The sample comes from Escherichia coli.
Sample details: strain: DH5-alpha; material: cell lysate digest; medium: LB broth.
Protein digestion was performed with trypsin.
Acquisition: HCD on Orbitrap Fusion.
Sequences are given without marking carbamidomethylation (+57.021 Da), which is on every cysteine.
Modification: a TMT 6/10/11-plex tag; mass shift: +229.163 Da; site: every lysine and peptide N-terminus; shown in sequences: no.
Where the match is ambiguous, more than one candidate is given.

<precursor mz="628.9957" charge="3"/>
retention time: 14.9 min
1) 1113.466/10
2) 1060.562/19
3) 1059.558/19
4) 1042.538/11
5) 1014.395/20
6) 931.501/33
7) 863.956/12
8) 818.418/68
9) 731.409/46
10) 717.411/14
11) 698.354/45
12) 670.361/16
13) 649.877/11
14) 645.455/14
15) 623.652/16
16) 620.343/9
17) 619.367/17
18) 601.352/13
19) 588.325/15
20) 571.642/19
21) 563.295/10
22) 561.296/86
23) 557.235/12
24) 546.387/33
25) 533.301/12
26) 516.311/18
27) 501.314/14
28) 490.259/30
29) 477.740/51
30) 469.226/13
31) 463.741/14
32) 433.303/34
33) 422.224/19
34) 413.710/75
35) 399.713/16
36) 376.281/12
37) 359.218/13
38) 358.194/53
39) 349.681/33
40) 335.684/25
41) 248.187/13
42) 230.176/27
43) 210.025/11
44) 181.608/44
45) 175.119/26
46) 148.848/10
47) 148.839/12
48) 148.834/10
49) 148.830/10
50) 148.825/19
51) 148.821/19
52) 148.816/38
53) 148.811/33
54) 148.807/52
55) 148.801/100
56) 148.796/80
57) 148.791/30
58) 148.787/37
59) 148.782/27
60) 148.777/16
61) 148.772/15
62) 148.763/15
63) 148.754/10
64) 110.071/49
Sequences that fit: {"EMAHQQIGMEVLNR": "99%"}
PTMs: only the fixed ones
Calculated mass: 1883.9549 Da
Error: +5.5 ppm
Explained intensity: 36%
Bond coverage: 9 of 13
Species: Escherichia coli
Neutral mass: 1883.965 Da
Residues the ladder does not order: G8-E10, V11-N13
Assigned peaks: 175.119 y1 +R; 501.314 y4 +VLN; 818.418 y7 +GME; 931.501 y8 +I; 1059.558 y9 +Q; 359.218 b1 +E; 490.259 b2 +M; 561.296 b3 +A; 698.354 b4 +H; 349.681 b4²⁺; 413.710 b5²⁺ +Q; 477.740 b6²⁺ +Q; 1042.538 y9-NH3; 469.226 b6-NH3²⁺; 533.301 a3; 670.361 a4; 110.071 imm(H); 1060.562 y9 isotope